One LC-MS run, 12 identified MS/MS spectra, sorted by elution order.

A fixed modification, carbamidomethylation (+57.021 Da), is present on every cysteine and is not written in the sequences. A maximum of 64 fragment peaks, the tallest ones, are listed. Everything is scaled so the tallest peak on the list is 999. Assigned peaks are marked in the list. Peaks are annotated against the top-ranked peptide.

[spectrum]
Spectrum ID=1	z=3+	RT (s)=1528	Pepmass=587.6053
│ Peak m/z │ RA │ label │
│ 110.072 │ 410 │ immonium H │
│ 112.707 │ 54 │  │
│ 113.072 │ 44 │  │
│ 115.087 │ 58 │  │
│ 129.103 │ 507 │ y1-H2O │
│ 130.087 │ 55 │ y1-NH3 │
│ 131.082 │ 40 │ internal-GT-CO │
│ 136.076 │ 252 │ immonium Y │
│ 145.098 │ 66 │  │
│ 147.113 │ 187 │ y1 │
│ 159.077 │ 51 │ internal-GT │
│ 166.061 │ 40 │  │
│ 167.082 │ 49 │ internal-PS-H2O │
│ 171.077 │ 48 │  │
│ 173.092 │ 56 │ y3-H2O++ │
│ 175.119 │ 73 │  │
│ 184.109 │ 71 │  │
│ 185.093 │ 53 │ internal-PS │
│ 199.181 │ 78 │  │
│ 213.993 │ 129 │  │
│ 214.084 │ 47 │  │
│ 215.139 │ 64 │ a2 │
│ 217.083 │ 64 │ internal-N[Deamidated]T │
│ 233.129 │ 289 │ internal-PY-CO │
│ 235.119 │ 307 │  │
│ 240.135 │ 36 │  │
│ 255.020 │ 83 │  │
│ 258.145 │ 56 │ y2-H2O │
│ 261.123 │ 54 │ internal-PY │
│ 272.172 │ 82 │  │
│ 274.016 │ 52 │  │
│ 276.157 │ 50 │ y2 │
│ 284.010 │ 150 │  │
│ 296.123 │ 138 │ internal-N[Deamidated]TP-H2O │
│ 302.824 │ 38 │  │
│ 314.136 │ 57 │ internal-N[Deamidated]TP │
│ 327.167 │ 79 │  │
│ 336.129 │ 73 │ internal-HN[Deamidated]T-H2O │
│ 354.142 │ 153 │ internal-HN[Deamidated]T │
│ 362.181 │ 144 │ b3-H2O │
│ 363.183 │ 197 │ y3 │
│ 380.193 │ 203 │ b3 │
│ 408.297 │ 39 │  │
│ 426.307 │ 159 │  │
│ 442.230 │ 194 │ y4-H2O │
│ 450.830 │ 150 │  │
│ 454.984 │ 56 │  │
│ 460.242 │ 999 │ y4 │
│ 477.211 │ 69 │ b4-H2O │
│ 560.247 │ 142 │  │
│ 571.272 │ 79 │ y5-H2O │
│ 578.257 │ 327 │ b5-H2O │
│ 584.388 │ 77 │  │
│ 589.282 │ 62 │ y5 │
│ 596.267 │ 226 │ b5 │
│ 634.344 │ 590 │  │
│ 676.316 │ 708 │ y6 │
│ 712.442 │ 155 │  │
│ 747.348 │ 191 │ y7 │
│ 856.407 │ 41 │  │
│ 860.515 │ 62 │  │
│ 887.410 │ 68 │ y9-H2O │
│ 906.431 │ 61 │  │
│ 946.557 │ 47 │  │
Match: ELHN[Deamidated]TPYGTASEPSEK (99%)
Elemental formula: C75H113N19O30
Share of listed intensity explained: 66%
Measured neutral mass: 1759.794 Da

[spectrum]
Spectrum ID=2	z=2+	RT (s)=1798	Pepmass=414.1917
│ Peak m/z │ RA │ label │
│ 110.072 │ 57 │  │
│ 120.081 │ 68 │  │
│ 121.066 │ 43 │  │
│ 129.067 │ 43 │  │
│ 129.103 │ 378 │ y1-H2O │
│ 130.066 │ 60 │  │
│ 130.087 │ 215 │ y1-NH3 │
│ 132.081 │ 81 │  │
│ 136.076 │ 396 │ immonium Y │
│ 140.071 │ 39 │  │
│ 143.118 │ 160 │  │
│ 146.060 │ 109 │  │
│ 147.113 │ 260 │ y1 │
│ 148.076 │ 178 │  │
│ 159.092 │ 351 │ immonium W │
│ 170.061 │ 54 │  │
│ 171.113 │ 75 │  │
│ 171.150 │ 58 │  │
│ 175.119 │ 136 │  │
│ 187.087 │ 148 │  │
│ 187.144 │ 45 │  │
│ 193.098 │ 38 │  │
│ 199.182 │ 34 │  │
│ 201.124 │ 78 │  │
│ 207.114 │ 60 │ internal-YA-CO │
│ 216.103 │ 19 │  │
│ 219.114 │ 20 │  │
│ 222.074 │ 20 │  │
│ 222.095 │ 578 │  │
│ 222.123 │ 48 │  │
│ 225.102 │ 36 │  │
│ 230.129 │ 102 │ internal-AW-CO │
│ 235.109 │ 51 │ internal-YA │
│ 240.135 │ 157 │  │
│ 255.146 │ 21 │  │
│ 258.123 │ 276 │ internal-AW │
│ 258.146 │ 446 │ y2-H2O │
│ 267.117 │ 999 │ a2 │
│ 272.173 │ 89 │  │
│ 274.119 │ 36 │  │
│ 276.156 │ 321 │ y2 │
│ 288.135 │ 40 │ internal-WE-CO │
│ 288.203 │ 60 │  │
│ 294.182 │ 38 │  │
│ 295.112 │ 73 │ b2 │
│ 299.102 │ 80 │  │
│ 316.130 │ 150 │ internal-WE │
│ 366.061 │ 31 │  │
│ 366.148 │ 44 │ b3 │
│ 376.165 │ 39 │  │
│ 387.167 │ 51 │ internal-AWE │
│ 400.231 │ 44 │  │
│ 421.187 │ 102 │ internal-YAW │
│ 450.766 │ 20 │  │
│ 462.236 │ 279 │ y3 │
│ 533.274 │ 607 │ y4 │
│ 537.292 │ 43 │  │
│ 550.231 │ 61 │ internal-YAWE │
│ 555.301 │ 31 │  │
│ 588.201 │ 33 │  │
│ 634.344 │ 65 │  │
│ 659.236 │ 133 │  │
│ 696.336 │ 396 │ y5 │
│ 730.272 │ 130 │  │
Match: MYAWEK (98%)
Elemental formula: C39H54N8O10S
Share of listed intensity explained: 63%
Measured neutral mass: 826.369 Da

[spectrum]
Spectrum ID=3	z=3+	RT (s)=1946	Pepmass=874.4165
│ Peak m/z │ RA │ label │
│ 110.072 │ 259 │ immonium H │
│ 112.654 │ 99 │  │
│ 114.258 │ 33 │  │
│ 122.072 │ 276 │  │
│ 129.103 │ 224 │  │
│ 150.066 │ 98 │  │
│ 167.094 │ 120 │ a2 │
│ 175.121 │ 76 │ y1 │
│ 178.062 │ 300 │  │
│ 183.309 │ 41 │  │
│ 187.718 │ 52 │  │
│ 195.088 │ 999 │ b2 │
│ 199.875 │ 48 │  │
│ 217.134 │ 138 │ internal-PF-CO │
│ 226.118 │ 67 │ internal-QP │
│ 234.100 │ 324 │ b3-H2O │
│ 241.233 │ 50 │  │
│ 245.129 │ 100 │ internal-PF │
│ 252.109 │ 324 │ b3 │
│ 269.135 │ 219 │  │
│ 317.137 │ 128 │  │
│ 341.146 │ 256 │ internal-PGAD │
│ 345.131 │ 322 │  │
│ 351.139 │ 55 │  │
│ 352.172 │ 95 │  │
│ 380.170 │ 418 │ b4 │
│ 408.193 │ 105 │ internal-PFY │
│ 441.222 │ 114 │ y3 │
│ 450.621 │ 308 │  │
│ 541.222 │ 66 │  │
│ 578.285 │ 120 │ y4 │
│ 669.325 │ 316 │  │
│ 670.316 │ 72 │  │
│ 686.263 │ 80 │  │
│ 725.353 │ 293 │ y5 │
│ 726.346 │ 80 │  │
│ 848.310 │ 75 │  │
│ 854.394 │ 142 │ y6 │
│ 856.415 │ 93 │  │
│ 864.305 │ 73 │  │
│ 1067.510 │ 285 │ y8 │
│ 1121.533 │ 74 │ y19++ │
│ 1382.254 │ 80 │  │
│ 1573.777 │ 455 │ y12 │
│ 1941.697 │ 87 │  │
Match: GHGQPGADAEKPFYVNVEFHHER (90%)
Elemental formula: C117H165N35O35
Share of listed intensity explained: 58%
Measured neutral mass: 2620.228 Da

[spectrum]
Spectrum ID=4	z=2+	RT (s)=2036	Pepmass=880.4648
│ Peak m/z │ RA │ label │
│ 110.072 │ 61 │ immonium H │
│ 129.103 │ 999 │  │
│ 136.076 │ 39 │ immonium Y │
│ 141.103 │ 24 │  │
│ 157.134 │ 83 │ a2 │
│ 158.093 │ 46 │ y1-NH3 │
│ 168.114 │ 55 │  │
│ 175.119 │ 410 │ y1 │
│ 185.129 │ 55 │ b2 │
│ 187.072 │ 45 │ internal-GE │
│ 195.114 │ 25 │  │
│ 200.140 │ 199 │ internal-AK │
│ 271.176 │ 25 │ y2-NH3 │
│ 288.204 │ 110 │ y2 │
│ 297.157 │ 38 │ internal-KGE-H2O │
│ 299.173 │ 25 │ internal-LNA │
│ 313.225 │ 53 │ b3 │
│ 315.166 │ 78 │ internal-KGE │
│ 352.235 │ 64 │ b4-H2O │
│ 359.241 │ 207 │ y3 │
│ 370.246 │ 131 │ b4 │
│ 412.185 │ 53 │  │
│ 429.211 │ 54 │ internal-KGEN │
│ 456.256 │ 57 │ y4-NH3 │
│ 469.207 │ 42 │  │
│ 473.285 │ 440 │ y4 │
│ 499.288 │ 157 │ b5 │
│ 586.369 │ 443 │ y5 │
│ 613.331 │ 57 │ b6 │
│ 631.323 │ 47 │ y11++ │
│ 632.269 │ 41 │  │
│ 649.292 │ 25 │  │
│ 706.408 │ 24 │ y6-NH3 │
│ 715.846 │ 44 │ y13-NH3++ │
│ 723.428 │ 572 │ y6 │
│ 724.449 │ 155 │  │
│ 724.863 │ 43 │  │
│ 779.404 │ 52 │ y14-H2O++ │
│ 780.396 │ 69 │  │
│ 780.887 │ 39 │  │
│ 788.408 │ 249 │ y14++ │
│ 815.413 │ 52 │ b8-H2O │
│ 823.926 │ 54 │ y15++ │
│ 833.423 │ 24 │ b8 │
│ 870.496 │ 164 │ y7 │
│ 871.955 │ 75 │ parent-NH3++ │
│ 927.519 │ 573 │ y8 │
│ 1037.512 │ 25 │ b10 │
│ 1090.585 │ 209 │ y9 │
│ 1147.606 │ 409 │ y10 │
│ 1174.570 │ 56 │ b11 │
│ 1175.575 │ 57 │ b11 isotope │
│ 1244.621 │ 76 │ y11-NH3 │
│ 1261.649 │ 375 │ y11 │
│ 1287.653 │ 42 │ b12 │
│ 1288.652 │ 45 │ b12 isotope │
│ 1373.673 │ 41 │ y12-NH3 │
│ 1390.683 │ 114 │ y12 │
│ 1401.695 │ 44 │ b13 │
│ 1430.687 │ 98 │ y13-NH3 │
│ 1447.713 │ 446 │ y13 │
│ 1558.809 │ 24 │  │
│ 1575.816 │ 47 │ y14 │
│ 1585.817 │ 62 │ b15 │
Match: LAKGENGYGFHLNAIR (99%)
Elemental formula: C79H122N24O22
Share of listed intensity explained: 81%
Measured neutral mass: 1758.915 Da

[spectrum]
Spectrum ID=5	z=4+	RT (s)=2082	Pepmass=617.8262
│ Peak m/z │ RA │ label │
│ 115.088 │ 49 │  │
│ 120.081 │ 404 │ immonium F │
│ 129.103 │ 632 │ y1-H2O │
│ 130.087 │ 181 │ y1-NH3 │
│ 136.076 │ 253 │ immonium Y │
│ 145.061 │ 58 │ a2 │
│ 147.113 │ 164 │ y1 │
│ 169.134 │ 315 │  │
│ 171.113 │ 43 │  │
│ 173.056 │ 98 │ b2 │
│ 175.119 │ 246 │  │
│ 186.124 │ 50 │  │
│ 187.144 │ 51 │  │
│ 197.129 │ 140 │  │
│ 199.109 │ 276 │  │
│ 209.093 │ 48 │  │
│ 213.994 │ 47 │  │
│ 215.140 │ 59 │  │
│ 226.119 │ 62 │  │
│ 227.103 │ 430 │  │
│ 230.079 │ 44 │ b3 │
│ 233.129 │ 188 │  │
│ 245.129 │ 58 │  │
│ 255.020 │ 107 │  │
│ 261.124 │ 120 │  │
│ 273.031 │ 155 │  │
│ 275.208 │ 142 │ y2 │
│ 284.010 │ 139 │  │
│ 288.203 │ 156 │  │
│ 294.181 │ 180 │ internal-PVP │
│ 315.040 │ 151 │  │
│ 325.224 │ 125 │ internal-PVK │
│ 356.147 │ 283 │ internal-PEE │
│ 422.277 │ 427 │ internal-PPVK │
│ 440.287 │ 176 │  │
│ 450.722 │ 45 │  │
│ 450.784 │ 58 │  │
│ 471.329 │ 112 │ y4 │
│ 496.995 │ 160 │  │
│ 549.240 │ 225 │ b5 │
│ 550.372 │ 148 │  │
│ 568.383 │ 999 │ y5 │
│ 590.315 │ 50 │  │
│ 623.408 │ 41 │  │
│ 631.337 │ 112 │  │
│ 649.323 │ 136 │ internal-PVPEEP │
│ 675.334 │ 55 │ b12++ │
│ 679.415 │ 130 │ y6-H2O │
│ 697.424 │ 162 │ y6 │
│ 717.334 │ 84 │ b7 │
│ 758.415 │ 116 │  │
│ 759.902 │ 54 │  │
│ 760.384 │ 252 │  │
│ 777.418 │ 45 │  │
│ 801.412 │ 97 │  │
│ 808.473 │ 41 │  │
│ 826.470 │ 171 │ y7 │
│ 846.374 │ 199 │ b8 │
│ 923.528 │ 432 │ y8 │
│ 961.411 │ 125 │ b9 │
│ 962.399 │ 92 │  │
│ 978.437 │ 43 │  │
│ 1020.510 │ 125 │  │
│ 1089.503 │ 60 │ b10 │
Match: DGGYRPAEDKIFPVPEEPPVKK (99%)
Elemental formula: C113H174N28O34
Share of listed intensity explained: 56%
Measured neutral mass: 2467.276 Da

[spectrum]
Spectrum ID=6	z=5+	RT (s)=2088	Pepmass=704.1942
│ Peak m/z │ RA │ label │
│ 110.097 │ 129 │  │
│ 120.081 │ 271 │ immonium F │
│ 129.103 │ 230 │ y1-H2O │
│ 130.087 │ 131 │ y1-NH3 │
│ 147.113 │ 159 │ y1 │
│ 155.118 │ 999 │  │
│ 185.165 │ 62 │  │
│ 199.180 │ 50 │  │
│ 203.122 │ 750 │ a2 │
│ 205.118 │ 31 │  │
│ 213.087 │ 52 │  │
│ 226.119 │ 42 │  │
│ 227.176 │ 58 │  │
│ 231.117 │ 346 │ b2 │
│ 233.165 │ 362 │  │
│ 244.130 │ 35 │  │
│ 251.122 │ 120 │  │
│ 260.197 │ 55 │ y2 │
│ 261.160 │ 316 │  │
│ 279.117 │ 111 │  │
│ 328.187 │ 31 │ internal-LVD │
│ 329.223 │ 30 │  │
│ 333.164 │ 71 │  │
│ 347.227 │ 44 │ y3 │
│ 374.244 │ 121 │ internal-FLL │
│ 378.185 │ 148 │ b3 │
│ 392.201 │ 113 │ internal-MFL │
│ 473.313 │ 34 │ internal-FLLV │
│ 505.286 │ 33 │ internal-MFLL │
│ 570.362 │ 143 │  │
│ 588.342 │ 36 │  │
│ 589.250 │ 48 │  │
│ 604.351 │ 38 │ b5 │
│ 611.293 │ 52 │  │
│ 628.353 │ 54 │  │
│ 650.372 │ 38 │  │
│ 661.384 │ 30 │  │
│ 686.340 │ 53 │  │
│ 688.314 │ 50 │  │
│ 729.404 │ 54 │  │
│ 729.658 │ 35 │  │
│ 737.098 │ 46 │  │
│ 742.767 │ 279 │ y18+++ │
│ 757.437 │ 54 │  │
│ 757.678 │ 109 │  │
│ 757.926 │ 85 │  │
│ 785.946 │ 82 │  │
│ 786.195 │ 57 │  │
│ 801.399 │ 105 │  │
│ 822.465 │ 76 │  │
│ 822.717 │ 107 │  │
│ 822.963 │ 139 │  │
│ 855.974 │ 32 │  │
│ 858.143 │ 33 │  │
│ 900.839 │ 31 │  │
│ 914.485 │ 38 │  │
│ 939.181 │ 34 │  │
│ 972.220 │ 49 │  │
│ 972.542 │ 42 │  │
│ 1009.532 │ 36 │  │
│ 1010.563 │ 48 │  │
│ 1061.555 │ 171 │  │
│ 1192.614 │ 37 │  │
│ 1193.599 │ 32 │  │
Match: VMFLLVDKETDKRHVEQKIQFKRETASLK (90%)
Elemental formula: C157H262N44O45S
Share of listed intensity explained: 38%
Measured neutral mass: 3515.935 Da

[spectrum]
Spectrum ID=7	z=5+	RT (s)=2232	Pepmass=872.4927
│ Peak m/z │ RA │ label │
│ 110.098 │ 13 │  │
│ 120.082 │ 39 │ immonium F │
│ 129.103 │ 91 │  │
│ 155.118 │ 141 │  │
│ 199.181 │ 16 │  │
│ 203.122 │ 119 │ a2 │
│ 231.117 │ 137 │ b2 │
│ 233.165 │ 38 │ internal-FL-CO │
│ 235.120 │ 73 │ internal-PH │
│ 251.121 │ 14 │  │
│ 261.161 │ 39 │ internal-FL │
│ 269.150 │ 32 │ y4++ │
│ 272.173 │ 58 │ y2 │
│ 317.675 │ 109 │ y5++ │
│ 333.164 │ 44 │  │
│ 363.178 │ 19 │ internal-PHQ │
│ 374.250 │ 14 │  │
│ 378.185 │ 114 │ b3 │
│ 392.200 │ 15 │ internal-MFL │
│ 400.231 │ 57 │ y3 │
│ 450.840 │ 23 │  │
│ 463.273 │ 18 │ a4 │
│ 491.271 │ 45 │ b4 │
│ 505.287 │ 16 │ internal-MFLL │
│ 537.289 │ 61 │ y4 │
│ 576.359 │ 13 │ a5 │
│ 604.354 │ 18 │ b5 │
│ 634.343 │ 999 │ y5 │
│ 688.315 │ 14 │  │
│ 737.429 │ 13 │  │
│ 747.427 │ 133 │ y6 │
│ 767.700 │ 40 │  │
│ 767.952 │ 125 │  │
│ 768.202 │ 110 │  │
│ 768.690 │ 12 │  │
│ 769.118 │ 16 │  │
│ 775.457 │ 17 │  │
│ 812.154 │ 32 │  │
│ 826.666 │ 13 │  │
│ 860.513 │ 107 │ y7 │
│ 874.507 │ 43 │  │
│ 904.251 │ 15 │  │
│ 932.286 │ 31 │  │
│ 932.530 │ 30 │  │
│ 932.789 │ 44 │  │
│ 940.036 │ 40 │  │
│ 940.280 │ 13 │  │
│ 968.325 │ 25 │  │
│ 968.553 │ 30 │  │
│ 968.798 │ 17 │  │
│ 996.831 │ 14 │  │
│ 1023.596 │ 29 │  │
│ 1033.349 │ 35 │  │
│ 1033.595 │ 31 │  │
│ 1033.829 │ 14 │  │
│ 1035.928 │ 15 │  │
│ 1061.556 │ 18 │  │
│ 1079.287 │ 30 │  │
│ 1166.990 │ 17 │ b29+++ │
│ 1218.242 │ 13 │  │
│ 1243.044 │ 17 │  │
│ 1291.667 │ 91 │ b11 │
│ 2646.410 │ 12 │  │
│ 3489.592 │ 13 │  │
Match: VMFLLVDKETDKRHVEQKIQFKRETASLKLLPHQPR (90%)
Elemental formula: C196H325N57O53S
Share of listed intensity explained: 65%
Measured neutral mass: 4357.427 Da

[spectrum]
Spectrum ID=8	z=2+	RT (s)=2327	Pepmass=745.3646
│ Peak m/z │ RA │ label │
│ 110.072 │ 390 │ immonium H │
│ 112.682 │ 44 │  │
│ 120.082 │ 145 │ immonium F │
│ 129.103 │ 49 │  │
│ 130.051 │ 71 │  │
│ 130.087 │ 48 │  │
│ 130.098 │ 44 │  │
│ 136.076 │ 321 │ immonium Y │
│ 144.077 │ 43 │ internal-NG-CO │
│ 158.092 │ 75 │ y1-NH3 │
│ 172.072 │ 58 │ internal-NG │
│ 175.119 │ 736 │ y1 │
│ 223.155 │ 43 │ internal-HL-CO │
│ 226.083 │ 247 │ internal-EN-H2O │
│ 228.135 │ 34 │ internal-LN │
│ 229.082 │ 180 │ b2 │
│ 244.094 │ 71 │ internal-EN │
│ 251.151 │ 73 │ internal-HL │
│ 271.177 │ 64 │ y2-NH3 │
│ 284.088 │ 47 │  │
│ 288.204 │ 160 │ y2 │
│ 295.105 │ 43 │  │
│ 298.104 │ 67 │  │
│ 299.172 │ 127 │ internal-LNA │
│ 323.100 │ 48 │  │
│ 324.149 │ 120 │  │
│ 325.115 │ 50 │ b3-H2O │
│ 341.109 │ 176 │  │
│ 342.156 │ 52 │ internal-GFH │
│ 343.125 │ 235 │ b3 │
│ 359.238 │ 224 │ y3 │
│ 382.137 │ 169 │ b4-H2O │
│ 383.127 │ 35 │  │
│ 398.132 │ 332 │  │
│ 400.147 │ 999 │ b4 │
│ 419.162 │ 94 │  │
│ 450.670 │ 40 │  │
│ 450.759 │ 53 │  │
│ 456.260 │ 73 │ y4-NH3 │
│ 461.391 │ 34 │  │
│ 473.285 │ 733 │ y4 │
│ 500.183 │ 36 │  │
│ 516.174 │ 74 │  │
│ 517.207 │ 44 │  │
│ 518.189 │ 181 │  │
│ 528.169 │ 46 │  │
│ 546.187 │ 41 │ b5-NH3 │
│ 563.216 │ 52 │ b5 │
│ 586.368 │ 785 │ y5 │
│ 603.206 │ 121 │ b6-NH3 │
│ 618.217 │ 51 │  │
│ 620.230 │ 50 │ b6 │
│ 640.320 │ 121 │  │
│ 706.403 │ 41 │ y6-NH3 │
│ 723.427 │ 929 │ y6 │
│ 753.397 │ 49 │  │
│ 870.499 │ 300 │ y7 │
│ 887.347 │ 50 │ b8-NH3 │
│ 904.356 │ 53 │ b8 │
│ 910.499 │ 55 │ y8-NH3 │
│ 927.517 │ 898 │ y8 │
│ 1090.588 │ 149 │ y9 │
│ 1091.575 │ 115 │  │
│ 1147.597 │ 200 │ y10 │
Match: [Acetyl]-GENGYGFHLNAIR (99%)
Elemental formula: C66H96N20O20
Share of listed intensity explained: 81%
Measured neutral mass: 1488.715 Da

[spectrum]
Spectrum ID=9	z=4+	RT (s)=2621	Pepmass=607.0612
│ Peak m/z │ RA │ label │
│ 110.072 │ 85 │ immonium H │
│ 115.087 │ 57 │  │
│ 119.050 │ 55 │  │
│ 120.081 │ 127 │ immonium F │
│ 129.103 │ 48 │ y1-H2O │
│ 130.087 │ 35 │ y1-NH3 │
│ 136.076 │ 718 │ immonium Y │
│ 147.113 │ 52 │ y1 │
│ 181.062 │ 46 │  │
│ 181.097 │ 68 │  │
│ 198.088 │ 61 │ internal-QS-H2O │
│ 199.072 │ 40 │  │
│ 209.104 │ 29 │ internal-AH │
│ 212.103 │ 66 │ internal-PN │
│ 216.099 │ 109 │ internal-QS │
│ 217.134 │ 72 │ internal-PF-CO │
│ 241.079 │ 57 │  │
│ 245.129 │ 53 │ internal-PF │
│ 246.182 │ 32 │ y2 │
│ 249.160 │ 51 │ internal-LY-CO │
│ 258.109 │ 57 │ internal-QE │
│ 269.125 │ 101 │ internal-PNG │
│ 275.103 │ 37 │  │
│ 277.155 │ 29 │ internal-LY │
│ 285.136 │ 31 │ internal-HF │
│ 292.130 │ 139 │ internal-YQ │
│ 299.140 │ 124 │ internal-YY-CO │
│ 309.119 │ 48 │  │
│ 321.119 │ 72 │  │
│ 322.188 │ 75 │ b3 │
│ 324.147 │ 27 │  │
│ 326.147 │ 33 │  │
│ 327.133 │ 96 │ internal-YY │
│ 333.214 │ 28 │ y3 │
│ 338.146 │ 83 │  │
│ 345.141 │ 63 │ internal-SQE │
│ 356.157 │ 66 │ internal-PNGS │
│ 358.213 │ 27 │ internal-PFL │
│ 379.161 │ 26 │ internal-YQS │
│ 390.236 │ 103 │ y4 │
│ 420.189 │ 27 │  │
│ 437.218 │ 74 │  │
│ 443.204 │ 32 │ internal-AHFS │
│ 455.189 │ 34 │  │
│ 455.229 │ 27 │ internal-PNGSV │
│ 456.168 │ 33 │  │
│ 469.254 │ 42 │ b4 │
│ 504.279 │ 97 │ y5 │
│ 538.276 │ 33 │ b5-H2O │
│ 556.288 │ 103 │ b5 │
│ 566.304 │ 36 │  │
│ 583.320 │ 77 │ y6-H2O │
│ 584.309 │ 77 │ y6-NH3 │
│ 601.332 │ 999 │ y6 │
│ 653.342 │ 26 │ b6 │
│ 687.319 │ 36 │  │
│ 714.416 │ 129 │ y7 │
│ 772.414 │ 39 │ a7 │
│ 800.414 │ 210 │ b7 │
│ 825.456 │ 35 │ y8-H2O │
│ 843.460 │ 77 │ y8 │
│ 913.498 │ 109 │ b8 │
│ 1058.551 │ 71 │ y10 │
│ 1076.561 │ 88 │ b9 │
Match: LAHFSPFLYYQSQELPNGSVK (99%)
Elemental formula: C114H165N27O32
Share of listed intensity explained: 85%
Measured neutral mass: 2424.216 Da

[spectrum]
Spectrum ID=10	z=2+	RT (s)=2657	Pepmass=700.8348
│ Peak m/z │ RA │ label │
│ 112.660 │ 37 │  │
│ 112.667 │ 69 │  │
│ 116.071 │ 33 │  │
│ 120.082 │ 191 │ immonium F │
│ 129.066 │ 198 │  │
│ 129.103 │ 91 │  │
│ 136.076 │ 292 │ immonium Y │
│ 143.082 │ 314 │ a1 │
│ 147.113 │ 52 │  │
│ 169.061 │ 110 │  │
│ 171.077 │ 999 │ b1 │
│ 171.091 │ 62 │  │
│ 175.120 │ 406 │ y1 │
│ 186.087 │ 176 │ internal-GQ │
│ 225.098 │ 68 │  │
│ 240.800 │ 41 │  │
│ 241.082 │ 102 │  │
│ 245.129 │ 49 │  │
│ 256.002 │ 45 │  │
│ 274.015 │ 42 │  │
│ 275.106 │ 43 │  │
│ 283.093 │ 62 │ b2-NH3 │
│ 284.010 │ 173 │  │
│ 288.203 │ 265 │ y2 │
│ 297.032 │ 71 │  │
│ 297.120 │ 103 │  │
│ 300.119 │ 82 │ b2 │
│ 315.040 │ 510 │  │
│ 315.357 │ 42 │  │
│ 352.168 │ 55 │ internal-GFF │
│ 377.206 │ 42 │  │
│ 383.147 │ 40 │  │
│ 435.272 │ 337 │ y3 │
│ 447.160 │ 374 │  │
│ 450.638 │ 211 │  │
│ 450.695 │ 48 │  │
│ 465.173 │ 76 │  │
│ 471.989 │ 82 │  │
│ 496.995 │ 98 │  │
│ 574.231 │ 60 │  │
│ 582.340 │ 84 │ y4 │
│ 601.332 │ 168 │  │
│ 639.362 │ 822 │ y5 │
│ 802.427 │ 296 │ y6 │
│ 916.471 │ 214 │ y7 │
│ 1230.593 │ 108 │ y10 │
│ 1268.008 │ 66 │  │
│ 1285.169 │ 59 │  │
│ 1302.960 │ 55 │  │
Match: [Acetyl]-QEGQNYGFFLR (99%)
Elemental formula: C64H89N17O19
Share of listed intensity explained: 59%
Measured neutral mass: 1399.655 Da

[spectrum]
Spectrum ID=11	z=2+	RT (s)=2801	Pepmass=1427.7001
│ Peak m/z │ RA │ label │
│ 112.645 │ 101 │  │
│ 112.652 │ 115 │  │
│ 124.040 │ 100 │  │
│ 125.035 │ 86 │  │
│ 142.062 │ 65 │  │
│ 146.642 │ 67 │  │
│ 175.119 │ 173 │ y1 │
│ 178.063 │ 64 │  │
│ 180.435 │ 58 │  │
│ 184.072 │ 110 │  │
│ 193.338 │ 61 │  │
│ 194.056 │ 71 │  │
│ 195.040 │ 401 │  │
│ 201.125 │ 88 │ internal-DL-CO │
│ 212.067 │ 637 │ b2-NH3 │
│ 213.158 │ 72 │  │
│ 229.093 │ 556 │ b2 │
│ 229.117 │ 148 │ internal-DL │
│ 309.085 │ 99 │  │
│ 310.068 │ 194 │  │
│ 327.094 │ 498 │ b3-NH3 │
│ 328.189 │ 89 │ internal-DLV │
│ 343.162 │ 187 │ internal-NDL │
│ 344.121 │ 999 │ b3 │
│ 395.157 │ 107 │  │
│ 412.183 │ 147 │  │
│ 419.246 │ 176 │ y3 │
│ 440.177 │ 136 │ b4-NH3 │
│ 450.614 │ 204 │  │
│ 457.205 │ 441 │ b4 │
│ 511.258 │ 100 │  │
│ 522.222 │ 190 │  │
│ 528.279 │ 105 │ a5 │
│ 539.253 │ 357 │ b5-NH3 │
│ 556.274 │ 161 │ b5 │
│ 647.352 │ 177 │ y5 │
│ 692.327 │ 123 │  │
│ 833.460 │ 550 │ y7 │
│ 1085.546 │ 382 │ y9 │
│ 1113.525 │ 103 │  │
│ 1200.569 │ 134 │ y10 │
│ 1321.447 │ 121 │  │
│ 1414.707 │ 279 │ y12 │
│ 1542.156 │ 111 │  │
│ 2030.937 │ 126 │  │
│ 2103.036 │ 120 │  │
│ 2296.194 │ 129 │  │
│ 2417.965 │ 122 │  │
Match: NNDLVVAVNGESVETLDHDSVVEMIR (90%)
Elemental formula: C119H196N34O45S
Share of listed intensity explained: 65%
Measured neutral mass: 2853.386 Da

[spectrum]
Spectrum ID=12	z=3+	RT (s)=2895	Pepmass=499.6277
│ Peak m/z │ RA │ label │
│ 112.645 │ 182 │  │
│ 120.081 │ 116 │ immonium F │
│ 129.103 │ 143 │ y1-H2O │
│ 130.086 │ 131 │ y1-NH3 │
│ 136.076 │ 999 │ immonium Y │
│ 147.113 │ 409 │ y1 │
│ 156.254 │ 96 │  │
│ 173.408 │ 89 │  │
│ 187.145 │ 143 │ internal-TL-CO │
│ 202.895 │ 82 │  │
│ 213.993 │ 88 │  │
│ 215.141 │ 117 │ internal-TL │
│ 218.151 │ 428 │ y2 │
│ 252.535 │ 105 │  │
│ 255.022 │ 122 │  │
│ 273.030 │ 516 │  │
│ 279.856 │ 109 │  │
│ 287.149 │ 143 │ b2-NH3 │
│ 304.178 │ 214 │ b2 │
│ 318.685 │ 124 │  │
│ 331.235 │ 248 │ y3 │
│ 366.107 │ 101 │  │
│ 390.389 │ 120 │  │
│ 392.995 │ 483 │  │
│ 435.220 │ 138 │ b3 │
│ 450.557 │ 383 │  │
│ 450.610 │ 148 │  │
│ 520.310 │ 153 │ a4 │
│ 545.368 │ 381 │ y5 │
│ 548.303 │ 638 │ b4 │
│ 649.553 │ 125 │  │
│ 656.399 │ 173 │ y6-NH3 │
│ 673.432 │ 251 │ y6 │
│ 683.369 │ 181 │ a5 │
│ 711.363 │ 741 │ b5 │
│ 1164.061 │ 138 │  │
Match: FRMIYLQTLLAK (99%)
Elemental formula: C71H117N17O16S
Share of listed intensity explained: 66%
Measured neutral mass: 1495.861 Da

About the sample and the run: Origin (species): Homo sapiens. enzyme=trypsin. Fragmentation method: HCD.